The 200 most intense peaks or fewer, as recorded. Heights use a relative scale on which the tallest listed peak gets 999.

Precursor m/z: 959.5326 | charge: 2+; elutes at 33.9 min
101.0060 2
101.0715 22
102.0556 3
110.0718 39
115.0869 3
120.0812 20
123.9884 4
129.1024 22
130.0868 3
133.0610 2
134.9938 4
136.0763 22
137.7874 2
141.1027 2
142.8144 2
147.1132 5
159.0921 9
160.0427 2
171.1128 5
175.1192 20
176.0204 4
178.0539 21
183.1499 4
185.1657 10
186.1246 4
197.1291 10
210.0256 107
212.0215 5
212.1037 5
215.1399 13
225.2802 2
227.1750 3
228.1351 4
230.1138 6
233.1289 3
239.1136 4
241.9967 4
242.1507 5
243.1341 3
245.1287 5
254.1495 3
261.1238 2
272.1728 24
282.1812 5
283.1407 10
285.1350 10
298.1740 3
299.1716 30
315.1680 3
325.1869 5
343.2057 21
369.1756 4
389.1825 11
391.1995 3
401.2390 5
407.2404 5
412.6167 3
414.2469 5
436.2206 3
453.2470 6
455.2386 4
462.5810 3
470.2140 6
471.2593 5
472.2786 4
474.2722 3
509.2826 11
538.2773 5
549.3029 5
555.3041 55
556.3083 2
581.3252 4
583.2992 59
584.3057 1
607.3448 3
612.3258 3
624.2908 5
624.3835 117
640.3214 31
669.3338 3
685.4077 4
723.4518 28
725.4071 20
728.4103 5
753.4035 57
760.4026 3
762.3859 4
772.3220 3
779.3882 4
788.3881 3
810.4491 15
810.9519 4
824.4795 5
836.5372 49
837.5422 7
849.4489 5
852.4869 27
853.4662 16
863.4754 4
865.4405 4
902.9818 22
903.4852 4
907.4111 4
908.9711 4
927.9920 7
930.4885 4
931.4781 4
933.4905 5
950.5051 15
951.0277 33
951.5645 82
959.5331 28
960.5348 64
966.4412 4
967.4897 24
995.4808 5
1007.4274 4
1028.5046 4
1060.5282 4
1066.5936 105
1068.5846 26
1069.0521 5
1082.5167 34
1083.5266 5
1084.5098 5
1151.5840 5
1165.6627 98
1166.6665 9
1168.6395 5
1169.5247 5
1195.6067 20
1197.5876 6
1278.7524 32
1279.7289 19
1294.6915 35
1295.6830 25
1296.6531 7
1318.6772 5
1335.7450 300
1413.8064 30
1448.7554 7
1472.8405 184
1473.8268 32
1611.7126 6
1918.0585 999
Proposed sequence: IGQFHGLVDDIVPLAAPR (high, 99%)
Elemental formula: C88H140N24O24 | Error: +1.8 ppm | Explained intensity: 78% | Bond coverage: 16 of 17 | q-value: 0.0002 | Protein: Phosphoribosyltransferase (ACA1_162000, L8GYJ4) | Stretches of unproven order: P13-L14
Ions assigned: 101.0715 -> Q immonium, 110.0718 -> H immonium, 120.0812 -> F immonium, 171.1128 -> b2, 175.1192 -> y1, 197.1291 -> int. VP, 272.1728 -> y2, 282.1812 -> int. PLA, 285.1350 -> int. FH, 299.1716 -> b3, 343.2057 -> y3, 407.2404 -> int. HGLV, 414.2469 -> y4, 455.2386 -> int. FHGL, 470.2140 -> int. GQFH, 555.3041 -> a5, 556.3083 -> a5 isotope, 583.2992 -> b5, 584.3057 -> b5 isotope, 607.3448 -> y6-NH3, 612.3258 -> a6, 624.3835 -> y6, 640.3214 -> b6, 723.4518 -> y7, 725.4071 -> a7, 728.4103 -> y14-NH3^2, 753.4035 -> b7, 810.4491 -> y15^2, 810.9519 -> y15^2 isotope, 824.4795 -> a8, 836.5372 -> y8, 837.5422 -> y8 isotope, 852.4869 -> b8, 863.4754 -> b17-H2O^2, 902.9818 -> y17^2, 903.4852 -> y17^2 isotope, 951.0277 -> precursor-NH3^2, 951.5645 -> y9, 959.5331 -> precursor^2, 967.4897 -> b9, 1066.5936 -> y10, 1082.5167 -> b10, 1083.5266 -> b10 isotope, 1165.6627 -> y11, 1166.6665 -> y11 isotope, 1195.6067 -> b11, 1278.7524 -> y12, 1294.6915 -> b12, 1335.7450 -> y13, 1472.8405 -> y14, 1918.0585 -> precursor

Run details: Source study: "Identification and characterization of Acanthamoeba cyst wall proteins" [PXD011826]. Species: Acanthamoeba castellanii str. Neff. The peptides result from digestion with trypsin.